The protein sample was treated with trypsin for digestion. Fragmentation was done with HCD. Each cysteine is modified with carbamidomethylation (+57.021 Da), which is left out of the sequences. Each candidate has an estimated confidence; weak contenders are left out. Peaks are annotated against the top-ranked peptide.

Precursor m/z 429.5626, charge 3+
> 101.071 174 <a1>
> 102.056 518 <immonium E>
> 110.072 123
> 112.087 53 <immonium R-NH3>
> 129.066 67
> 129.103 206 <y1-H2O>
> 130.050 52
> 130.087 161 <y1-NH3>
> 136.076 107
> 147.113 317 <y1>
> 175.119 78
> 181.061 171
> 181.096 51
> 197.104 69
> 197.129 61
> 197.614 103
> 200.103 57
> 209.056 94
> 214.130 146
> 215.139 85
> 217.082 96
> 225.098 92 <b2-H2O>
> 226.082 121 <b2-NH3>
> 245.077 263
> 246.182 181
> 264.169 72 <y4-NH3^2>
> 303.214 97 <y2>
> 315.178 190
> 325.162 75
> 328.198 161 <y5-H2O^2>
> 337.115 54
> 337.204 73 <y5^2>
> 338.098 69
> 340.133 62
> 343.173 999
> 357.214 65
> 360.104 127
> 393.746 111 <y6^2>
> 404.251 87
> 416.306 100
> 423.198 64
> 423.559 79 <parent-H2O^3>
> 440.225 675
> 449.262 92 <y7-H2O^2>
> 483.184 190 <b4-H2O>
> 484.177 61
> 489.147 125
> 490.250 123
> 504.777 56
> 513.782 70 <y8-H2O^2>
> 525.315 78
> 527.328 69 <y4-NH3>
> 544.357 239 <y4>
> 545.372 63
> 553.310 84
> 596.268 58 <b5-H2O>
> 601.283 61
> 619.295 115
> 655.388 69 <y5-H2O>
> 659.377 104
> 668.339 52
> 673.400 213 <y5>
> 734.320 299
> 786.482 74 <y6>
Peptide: QNEELEQIRK
Assignment confidence: almost certain
Mods: none; Elemental formula: C53H91N17O20; Precursor mass error: +2.6 ppm; Bonds covered: 5 of 9; Neutral mass: 1285.666 Da; Stretches of unproven order: Q1-E4, Q7-I8